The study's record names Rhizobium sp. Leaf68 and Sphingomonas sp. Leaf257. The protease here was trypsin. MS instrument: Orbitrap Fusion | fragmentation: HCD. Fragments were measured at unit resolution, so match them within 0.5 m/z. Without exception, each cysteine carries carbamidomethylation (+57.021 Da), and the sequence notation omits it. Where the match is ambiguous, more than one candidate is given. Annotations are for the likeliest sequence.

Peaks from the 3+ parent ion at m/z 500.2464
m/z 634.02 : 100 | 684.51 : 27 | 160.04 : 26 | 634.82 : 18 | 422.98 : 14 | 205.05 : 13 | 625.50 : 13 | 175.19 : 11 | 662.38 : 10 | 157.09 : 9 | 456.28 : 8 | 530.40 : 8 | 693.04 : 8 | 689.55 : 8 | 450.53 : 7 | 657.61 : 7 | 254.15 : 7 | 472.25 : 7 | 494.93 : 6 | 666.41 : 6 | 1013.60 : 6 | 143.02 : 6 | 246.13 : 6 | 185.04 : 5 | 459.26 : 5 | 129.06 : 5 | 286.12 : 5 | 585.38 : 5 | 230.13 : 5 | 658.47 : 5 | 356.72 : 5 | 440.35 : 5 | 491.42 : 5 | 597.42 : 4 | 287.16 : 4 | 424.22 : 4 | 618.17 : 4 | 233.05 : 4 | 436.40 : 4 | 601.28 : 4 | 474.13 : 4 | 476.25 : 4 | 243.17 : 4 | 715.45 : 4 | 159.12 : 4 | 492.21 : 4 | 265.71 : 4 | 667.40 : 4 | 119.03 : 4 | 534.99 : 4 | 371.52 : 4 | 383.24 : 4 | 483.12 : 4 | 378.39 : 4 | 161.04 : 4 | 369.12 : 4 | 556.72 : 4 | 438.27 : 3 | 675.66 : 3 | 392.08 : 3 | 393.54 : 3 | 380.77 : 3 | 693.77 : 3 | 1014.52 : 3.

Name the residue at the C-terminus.
Arginine, written R.

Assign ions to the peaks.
{"175.19": "y(1) +R", "530.40": "y(4) +AHF", "601.28": "y(5) +A", "1013.60": "y(9)", "585.38": "y(10) 2+ +R", "634.02": "y(11) 2+ +P", "422.98": "y(11) 3+", "684.51": "y(12) 2+ +T", "233.05": "b(2) +MT", "157.09": "y(1)-H2O", "205.05": "a(2)", "1014.52": "y(9) isotope"}

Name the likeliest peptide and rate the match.
MTPRPEGEAAHFR
Certainty: 99%

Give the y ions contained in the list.
y1, y4, y5, y9, y10, y11 and y12.